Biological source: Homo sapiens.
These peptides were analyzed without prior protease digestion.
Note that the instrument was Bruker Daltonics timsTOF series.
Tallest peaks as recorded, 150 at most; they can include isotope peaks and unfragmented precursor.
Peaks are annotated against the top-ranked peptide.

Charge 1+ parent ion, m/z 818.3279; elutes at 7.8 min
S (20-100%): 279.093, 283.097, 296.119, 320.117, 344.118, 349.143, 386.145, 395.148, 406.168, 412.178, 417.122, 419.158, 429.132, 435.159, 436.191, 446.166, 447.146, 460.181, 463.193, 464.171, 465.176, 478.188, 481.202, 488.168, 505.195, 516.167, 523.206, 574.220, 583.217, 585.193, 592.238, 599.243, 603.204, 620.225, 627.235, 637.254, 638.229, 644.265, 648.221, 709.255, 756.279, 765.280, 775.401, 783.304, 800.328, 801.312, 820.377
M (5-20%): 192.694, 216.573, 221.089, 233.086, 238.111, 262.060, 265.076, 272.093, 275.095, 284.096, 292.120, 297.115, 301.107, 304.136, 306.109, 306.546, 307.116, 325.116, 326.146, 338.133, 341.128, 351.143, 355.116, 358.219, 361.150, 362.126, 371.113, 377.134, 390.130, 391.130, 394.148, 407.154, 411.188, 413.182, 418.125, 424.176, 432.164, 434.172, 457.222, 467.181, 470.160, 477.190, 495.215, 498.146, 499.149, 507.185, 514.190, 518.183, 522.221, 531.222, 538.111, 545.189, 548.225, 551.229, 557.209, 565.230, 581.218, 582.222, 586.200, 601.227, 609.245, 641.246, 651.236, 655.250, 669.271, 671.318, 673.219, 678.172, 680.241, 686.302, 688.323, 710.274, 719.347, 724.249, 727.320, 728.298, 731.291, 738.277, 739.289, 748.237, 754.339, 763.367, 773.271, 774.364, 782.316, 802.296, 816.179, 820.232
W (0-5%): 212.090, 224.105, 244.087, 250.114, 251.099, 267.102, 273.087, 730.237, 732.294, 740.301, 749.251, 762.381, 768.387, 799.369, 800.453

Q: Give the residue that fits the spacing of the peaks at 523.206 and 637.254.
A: Difference 114.048, in line with asparagine (N) (residue mass 114.043).

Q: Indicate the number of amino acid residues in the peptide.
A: Peptide length = 7 residues.

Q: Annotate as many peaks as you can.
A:
* 296.12 = y2
* 338.13 = b3
* 349.14 = int YGQ
* 377.13 = b4-H2O
* 395.15 = b4
* 406.17 = y3-H2O
* 424.18 = y3
* 463.19 = y4-H2O
* 464.17 = y4-NH3
* 465.18 = y4-NH3 iso1
* 481.20 = y4
* 495.22 = a5
* 505.20 = b5-H2O
* 523.21 = b5
* 620.23 = b6-NH3
* 627.24 = y5-NH3
* 637.25 = b6
* 644.27 = y5
* 731.29 = y6
* 732.29 = y6 iso1
* 800.33 = parent-H2O
* 801.31 = parent-NH3

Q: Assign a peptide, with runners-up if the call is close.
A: SSYGQNY
Confidence: probable, 90%
Could also be: none close

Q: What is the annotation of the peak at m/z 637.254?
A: Peak at m/z 637.254, assigned b6: the first 6 residues (SSYGQN), charge 1+.

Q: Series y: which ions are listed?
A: y2, y3, y4, y5 and y6.

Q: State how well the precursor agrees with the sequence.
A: A theoretical m/z of 818.3315 puts the error at -4.4 ppm.